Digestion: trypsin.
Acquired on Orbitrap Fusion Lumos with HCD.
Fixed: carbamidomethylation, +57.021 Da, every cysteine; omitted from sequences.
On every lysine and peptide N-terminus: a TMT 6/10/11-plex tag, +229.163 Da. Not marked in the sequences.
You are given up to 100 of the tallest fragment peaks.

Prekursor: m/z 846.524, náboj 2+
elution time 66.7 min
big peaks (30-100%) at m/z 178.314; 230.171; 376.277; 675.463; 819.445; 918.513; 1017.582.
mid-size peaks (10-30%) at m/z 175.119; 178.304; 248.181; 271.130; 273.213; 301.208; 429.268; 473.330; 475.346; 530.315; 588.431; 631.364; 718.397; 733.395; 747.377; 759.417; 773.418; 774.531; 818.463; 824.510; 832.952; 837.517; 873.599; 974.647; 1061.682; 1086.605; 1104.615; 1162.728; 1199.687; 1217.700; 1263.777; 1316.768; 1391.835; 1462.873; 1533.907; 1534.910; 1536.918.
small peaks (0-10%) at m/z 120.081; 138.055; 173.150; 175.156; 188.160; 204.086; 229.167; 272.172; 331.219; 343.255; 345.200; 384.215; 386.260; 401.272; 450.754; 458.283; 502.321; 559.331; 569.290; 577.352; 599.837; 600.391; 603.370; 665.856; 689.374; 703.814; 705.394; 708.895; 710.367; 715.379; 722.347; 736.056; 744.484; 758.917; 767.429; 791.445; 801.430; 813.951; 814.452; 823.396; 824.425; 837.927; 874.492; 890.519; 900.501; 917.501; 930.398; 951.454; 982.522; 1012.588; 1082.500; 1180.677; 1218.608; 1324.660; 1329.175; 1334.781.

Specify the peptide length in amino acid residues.
The peptide has 12 residues.

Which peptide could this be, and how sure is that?
AQTTSTVVSLVK
Match probability: 0.99

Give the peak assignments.
230.17 = cleaved tag | 273.21 = a1 | 301.21 = b1 | 376.28 = y1 | 401.27 = a2 | 429.27 = b2 | 475.35 = y2 | 502.32 = a3 | 530.32 = b3 | 588.43 = y3 | 603.37 = a4 | 631.36 = b4 | 675.46 = y4 | 718.40 = b5 | 774.53 = y5 | 791.45 = a6 | 801.43 = b6-H2O | 819.45 = b6 | 837.52 = p-H2O^2 | 873.60 = y6 | 890.52 = a7 | 900.50 = b7-H2O | 918.51 = b7 | 974.65 = y7 | 1017.58 = b8 | 1061.68 = y8 | 1086.61 = b9-H2O | 1104.62 = b9 | 1162.73 = y9 | 1199.69 = b10-H2O | 1217.70 = b10 | 1263.78 = y10 | 1316.77 = b11 | 1391.84 = y11